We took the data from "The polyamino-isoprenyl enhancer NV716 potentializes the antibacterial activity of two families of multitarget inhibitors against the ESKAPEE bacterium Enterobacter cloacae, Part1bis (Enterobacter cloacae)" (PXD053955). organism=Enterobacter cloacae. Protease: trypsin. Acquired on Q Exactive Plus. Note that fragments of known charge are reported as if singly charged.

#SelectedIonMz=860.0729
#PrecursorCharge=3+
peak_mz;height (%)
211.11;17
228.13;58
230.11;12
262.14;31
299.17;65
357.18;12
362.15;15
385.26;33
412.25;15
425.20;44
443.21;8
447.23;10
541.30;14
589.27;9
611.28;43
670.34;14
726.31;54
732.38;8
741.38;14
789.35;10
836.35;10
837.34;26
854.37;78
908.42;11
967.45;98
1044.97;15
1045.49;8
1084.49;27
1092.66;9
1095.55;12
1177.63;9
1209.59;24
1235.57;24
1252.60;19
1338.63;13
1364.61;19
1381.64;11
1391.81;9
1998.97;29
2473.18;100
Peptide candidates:
* VQALEEANNDLENK[Carbamyl]IQDWYDK - 90%
Monoisotopic mass: 2577.1983 Da
Bonds covered: 15 of 20
From protein: Keratin, type I cytoskeletal 9 (KRT9, P35527)
Location: 171-191
Order not shown by the fragments: V1-Q2, N8-D10, N13-K14, D20-K21
Annotated peaks: 262.14 y2 | 425.20 y3 | 611.28 y4 | 726.31 y5 | 854.37 y6 | 967.45 y7 | 1252.60 y9 | 1381.64 y10 | 228.13 b2 | 299.17 b3 | 412.25 b4 | 541.30 b5 | 670.34 b6 | 741.38 b7 | 1084.49 b10 | 836.35 y6-H2O | 837.34 y6-NH3 | 1235.57 y9-NH3 | 1364.61 y10-NH3 | 211.11 b2-NH3 | 357.18 int. LEN | 443.21 int. ALEE